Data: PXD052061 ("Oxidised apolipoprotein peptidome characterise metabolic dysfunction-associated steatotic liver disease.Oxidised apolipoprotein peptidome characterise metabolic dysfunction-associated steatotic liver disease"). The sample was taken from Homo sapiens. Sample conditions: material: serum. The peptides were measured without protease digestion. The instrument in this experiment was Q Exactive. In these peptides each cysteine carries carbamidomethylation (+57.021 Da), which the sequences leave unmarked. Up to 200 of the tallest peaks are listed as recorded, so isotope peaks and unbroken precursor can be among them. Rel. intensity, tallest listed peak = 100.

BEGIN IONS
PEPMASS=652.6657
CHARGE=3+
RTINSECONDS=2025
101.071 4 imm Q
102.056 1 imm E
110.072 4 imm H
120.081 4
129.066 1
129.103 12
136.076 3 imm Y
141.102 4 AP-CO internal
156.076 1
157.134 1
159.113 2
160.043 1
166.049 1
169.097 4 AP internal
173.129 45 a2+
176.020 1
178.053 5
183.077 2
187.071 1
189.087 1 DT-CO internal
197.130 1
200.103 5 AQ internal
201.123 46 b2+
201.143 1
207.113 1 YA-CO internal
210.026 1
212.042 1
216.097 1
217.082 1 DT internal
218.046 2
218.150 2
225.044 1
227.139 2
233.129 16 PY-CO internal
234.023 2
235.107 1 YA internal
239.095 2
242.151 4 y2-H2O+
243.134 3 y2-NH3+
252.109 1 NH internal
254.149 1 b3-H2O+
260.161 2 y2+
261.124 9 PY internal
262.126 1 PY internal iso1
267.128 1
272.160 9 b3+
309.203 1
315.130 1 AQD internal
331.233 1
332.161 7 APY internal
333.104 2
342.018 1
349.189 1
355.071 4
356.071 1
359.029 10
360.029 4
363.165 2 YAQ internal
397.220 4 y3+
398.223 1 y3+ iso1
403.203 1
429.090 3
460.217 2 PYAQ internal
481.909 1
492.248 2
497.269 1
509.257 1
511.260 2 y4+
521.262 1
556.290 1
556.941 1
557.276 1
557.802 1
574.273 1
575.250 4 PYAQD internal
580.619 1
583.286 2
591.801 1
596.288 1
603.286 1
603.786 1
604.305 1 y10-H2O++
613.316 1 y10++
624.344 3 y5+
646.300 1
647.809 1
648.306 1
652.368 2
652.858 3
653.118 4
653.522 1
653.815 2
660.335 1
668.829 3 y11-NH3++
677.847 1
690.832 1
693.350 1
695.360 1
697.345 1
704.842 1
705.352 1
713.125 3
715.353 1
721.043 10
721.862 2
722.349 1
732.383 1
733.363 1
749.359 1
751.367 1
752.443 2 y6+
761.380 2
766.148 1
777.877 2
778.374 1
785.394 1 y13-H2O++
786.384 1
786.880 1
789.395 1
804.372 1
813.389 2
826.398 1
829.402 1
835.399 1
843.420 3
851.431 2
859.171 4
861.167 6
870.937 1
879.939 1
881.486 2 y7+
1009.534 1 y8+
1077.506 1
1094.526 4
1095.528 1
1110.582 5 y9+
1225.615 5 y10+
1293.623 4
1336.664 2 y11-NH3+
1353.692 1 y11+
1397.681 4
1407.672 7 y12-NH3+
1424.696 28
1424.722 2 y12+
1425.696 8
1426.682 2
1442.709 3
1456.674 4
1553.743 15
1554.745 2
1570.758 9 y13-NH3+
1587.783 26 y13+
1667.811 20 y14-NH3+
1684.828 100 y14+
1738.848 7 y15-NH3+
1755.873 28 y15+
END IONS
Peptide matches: {"SLAPYAQDTQEKLNHQL": "99%"}
Modifications: none
Chemical formula: C85H134N24O29
Calculated monoisotopic mass: 1954.9749 Da
Precursor error: +0.2 ppm
Explained intensity: 63%
From protein: Apolipoprotein A-IV (APOA4, P06727)
Residues: 222-238
Precursor neutral mass: 1954.975 Da